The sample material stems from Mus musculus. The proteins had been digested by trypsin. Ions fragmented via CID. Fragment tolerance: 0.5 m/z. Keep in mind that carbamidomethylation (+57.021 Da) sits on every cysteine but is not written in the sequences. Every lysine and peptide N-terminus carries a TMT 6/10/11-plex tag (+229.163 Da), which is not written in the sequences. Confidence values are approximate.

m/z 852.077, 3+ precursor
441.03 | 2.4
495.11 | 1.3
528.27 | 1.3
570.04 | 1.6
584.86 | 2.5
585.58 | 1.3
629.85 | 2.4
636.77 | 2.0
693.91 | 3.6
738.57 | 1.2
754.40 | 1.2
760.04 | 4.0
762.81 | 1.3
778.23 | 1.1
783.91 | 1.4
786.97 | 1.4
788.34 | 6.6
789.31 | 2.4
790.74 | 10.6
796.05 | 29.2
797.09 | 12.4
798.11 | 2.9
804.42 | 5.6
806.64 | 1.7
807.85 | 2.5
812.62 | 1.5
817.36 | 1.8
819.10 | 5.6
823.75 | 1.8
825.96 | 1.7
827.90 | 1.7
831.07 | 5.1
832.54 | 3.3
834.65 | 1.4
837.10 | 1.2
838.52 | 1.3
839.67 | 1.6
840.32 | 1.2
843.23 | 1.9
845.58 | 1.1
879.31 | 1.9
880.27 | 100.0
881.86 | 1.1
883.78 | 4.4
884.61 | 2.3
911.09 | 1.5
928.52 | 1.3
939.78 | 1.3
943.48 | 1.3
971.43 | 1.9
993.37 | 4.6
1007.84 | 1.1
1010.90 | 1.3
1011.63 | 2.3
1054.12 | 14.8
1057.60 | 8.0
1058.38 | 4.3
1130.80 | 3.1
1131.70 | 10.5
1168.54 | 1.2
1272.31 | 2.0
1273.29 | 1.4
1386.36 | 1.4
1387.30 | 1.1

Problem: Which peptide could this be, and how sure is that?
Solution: LQMSVPGILNPHEIPEEM[Oxidation]CD [firm, 99%]

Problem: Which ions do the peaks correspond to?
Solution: y3 at 441.03 | y11++ at 693.91 | b5 at 788.34 | b5 iso1 at 789.31 | y6 at 796.05 | y6 iso1 at 797.09 | b14++ at 880.27 | y15++ at 883.78 | b17++ at 1057.60 | y10 at 1272.31 | y10 iso1 at 1273.29

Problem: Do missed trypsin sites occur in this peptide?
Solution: No, none.

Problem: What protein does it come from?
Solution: Exportin-1 (Xpo1, Q6P5F9), residues 1052 to 1071.

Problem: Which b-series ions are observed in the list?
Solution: b5, b14 and b17.

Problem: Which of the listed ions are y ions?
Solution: y3, y6, y10, y11 and y15.